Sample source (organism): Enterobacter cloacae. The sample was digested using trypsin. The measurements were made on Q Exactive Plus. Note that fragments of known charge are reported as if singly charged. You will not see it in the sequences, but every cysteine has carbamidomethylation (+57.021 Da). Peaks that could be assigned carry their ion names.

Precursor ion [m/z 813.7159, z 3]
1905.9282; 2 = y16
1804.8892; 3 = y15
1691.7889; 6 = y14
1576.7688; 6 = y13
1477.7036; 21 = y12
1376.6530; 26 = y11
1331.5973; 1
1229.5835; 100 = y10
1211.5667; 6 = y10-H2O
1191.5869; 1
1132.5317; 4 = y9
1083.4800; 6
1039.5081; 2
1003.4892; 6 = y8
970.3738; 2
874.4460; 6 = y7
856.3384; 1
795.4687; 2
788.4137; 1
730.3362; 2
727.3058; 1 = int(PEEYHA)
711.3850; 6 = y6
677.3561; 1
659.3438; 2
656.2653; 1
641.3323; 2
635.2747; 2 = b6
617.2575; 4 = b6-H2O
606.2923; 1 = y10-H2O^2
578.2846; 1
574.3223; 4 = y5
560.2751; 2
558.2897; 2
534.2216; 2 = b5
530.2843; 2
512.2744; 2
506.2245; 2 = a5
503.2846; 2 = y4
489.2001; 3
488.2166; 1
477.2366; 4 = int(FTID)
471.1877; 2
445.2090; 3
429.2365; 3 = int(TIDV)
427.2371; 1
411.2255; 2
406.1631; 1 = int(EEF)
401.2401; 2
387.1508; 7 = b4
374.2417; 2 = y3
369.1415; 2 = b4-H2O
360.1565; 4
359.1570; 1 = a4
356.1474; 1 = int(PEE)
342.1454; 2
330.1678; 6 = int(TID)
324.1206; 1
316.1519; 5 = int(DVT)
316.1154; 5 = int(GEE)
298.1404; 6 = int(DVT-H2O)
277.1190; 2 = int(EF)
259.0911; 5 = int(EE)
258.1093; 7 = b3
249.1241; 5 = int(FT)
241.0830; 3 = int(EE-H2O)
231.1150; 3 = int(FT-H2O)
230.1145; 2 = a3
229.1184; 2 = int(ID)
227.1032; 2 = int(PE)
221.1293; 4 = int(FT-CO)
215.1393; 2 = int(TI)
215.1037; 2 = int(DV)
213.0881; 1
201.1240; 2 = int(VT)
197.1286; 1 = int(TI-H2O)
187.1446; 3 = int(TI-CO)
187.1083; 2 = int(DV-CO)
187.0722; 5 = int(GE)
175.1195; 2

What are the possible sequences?
AGEEFTIDVTFPEEYHAENLK
Certainty: 99%